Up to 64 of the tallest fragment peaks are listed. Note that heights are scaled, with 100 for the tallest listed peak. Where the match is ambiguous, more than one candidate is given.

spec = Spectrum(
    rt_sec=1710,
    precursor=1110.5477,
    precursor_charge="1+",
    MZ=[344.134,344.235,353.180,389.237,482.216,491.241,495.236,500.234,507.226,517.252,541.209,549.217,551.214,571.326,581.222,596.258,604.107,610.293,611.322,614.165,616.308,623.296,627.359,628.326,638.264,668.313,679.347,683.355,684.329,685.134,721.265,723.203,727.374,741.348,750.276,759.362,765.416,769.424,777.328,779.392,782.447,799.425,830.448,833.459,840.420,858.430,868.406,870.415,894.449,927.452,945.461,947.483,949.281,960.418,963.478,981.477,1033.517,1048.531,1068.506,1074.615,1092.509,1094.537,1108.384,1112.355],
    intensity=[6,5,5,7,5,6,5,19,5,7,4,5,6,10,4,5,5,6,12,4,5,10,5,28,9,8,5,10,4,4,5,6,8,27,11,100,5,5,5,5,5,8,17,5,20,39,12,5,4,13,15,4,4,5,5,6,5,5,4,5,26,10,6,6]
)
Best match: ELQEKMVSF
Reliability: firm, 99%
Modified residues: none
Monoisotopic mass: 1109.5427 Da
Intensity explained: 53%
Bond coverage: 7 of 8
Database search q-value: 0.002
Taxon: Homo sapiens
Annotated peaks: {"b4-H2O": 482.216, "b4": 500.234, "b5-H2O": 610.293, "y5": 611.322, "b5": 628.326, "b6-H2O": 741.348, "b6": 759.362, "b7-H2O": 840.420, "b7": 858.430, "y7": 868.406, "b8-H2O": 927.452, "b8": 945.461, "y8-H2O": 963.478, "y8": 981.477, "p-H2O": 1092.509}

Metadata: Species: Homo sapiens. Sample conditions: material: pleural effusion cells; clinical group: epithelioid malignant pleural mesothelioma; extract: HLA class I peptides (W6/32 immunoprecipitation). Was there a digestion step? No, the peptides were measured without protease treatment. Recorded on Bruker Daltonics timsTOF series.